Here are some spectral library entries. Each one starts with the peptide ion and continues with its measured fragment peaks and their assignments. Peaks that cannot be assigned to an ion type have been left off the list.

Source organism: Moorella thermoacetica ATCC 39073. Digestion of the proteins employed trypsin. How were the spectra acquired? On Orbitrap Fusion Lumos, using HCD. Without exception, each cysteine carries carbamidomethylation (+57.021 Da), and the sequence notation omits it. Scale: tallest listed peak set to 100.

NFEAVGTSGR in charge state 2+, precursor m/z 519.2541
120.0812 35 imm F
175.1192 34 y1
232.1415 10 y2
234.1239 96 a2
245.0925 19 b2-NH3
262.1190 43 b2
391.1610 35 b3
477.2422 92 y5
576.3110 57 y6
647.3481 90 y7
758.3797 17 y8-H2O
776.3906 100 y8
Probability: 0.99